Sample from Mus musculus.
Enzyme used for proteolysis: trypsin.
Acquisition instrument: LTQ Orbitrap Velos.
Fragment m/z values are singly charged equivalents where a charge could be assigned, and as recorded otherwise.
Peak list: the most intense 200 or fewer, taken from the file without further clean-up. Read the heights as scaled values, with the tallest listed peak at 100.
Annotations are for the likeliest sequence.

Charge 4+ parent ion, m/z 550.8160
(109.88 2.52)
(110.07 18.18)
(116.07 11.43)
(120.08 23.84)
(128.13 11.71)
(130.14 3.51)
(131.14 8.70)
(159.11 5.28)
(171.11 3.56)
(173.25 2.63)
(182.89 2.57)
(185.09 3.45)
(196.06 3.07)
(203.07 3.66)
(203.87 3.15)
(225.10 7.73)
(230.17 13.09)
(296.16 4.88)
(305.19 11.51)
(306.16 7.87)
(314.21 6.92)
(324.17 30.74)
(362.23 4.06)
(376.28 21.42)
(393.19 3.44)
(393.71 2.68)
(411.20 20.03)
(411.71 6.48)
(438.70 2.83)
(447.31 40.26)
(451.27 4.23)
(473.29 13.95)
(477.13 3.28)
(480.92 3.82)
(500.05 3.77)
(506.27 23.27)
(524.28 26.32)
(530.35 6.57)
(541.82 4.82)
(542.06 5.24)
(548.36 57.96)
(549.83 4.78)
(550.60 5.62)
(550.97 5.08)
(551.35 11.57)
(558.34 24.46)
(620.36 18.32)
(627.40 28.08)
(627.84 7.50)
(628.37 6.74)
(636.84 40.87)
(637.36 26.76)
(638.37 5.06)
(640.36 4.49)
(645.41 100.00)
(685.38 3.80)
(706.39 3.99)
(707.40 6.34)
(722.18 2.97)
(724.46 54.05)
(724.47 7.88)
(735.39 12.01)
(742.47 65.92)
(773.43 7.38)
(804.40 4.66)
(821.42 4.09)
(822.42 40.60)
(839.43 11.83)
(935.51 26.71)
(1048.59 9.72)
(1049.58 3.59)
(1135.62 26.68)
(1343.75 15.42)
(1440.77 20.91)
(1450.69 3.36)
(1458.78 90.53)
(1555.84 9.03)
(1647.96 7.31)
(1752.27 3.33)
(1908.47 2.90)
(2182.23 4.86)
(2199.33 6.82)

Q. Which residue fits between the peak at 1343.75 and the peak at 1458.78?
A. A residue mass of 115.03, that of aspartate (D), matches the observed gap of 115.03.

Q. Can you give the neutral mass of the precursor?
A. 2199.235 Da, calculated as (m/z − 1.00728) × 4.

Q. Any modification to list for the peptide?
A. Yes, the peptide bears a TMT 6/10/11-plex tag on K10 and a TMT 6/10/11-plex tag on K16.

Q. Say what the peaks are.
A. 376.28 = y1; 447.31 = y2; 548.36 = y3; 645.41 = y4; 742.47 = y5; 324.17 = b3; 411.20 = b4; 524.28 = b5; 839.43 = b8; 1343.75 = b10; 1458.78 = b11; 1555.84 = b12; 530.35 = y3-H2O; 627.40 = y4-H2O; 314.21 = y4-H2O^2; 724.46 = y5-H2O; 773.43 = y10-H2O^2; 1048.59 = y15-NH3^2; 306.16 = b3-H2O; 393.19 = b4-H2O; 506.27 = b5-H2O; 706.39 = b7-H2O; 821.42 = b8-H2O; 1440.77 = b11-H2O; 159.11 = a2; 203.07 = internal SD; 225.10 = internal HS; 296.16 = internal PPT; 451.27 = internal HSLI; 473.29 = internal K(tmt)D; 620.36 = internal DFK(tmt); 735.39 = internal DFK(tmt)D; 110.07 = H immonium; 120.08 = F immonium; 230.17 = whole tag; 128.13 = reporter; 130.14 = reporter; 131.14 = reporter

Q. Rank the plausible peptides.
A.
1) SVHSLISDFK(tmt)DPPTAK(tmt), 0.99

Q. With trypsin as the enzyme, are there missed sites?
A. It contains 1, located after K10.

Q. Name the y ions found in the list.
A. y1, y2, y3, y4 and y5.

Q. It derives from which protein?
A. Syntaxin-binding protein 1 (Stxbp1, O08599), residues 83 to 98.